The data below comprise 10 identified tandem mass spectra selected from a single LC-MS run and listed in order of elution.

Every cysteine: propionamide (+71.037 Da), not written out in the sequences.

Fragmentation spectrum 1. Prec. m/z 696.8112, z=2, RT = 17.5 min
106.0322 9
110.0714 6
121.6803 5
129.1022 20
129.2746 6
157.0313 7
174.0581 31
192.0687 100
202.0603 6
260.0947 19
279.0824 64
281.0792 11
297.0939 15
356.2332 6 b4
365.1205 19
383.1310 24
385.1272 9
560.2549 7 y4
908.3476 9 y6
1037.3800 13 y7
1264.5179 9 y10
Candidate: KGAVECCPNCR
P(correct): 0.90
Mass error: -2.1 ppm
Share of listed intensity explained: 11%
Organism: Mus musculus
Precursor neutral mass: 1391.608 Da

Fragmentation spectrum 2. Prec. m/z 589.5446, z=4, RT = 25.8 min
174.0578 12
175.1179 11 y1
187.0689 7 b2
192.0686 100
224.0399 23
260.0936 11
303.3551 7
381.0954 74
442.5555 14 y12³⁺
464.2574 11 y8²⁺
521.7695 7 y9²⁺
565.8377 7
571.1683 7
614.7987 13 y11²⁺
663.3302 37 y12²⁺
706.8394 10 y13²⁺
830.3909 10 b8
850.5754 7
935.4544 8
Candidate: DAVEKESALSPGEDVQRGPQSR
P(correct): 0.90
Mass error: +1.3 ppm
Share of listed intensity explained: 32%
Organism: Mus musculus
Precursor neutral mass: 2354.149 Da

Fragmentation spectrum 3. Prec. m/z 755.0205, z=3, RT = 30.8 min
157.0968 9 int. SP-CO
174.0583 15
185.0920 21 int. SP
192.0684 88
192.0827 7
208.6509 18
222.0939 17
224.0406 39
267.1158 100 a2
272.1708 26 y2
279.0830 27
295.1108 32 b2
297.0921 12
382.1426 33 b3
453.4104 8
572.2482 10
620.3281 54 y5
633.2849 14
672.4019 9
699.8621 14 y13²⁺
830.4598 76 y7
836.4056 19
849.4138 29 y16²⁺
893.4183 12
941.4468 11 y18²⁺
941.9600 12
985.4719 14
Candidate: MYSPSPSDGPASQQPLPNHPR
P(correct): 0.90
Mass error: -4.0 ppm
Share of listed intensity explained: 56%
Organism: Mus musculus
Precursor neutral mass: 2262.040 Da

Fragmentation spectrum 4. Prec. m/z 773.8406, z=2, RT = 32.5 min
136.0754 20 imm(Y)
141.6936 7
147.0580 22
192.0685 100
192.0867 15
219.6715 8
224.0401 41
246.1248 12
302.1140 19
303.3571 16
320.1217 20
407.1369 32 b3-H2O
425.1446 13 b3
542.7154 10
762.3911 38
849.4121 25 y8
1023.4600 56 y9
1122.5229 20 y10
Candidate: YSCVCSPGFTGQR
P(correct): 0.90
Mass error: -2.4 ppm
Share of listed intensity explained: 35%
Organism: Mus musculus
Precursor neutral mass: 1545.667 Da

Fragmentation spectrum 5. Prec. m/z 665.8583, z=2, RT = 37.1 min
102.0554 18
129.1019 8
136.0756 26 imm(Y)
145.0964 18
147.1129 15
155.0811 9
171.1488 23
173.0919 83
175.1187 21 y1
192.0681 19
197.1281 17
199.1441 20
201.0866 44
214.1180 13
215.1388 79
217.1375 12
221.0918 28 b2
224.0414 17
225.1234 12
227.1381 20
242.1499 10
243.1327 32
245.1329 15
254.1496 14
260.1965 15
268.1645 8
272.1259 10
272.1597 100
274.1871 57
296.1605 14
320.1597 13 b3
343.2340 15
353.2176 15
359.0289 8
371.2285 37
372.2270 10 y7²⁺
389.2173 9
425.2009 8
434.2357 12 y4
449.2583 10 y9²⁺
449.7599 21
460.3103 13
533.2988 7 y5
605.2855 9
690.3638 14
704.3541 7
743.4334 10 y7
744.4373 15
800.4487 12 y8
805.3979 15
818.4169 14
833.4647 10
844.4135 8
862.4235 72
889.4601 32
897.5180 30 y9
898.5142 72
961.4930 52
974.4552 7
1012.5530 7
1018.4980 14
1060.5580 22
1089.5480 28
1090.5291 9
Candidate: YGVNPGPIVGTTR
P(correct): 0.90
Mass error: -1.5 ppm
Share of listed intensity explained: 13%
Organism: Mus musculus
Precursor neutral mass: 1329.702 Da
Probable co-eluting peptide: TAVVVGTVTDDVR [z=2] - 173.0919 b2, 272.1597 b3, 274.1871 y2, 371.2285 b4, 605.2855 y5, 704.3541 y6, 805.3979 y7, 862.4235 y8, 961.4930 y9, 1060.5580 y10

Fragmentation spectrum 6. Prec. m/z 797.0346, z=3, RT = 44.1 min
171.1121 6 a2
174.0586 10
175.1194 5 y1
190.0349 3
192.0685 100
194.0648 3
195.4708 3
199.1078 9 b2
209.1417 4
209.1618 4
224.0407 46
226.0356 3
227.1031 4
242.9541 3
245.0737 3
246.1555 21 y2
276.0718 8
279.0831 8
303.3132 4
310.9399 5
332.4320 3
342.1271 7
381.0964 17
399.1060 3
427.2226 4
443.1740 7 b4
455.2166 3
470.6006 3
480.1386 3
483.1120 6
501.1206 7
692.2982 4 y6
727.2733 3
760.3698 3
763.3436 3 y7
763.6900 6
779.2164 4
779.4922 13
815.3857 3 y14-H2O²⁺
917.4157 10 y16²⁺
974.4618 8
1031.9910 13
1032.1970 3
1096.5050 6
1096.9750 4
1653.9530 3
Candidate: TPEDIGEEQRTQELAAMEDAR
P(correct): 0.90
Mass error: -1.8 ppm
Share of listed intensity explained: 17%
Organism: Mus musculus
Precursor neutral mass: 2388.082 Da

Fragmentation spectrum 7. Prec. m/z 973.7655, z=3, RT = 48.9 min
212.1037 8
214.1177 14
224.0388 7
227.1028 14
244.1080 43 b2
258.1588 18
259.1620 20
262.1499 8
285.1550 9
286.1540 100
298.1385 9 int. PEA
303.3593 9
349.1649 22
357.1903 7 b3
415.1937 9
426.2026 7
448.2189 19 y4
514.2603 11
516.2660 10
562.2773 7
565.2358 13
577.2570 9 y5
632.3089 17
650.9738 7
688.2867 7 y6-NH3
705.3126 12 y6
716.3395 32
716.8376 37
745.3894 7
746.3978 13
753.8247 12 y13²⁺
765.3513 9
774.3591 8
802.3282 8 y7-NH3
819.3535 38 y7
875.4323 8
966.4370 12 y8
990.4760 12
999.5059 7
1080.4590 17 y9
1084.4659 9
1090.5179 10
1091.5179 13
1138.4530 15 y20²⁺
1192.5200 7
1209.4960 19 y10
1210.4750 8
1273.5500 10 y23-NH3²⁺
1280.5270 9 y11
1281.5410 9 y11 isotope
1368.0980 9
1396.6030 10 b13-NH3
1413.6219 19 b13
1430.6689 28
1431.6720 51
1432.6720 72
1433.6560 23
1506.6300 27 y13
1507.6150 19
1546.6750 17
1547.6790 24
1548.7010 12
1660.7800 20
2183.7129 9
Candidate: WGLSSLSQNHSSEPEAENFNQESEGR
P(correct): 0.90
Mass error: +1.5 ppm
Share of listed intensity explained: 29%
Organism: Mus musculus
Precursor neutral mass: 2918.275 Da

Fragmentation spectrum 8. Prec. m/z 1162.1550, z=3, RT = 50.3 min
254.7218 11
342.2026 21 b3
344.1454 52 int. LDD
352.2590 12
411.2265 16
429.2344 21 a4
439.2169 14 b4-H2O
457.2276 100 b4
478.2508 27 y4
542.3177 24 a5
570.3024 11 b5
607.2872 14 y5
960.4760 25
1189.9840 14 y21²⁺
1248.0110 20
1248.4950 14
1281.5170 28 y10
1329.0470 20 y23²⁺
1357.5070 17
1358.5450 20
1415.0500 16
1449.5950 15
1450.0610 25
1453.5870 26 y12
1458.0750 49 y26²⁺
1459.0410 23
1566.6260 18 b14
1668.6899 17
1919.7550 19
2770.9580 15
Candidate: LLDDISNGYDDTEDGGHTLGDCSYSYETTEK
P(correct): 0.90
Mass error: +0.3 ppm
Share of listed intensity explained: 62%
Organism: Mus musculus
Precursor neutral mass: 3483.443 Da

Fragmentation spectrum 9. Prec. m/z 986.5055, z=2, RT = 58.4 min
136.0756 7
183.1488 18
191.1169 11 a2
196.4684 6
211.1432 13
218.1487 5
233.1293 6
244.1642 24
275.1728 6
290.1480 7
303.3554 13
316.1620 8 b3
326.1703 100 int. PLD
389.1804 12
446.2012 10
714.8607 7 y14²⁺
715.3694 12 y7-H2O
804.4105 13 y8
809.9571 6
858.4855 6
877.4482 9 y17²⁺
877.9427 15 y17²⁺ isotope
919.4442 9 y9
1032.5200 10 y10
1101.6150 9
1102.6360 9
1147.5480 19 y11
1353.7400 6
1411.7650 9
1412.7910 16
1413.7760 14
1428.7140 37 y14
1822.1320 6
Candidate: AFPLDPALDLDAGSNSLQK
P(correct): 0.90
Mass error: +0.8 ppm
Share of listed intensity explained: 55%
Precursor neutral mass: 1970.996 Da

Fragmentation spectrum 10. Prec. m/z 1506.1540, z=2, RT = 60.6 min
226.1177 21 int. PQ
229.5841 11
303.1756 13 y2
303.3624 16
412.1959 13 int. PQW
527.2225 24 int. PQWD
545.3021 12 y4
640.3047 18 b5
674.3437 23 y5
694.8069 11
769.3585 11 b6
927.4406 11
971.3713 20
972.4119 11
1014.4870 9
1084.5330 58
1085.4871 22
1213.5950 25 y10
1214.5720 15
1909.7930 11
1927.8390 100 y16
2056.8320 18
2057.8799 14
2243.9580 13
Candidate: LPQWDEWEPEDEEDEPALEELEQR
P(correct): 0.90
Mass error: -1.9 ppm
Share of listed intensity explained: 52%
Organism: Mus musculus
Precursor neutral mass: 3010.293 Da

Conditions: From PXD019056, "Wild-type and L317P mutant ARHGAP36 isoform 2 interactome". Sample: Mus musculus. NIH-3T3 cells expressing LAP-tagged ARHGAP36 (24 h post-transduction) lysed; anti-GFP capture, PreScission elution, S-protein agarose purification; on-bead DTT/acrylamide reduction-alkylation and Trypsin/LysC digestion; nanoLC-MS/MS (Q Exactive HF-X or Orbitrap Fusion), Byonic search, spectral counting. The proteins were cleaved with trypsin.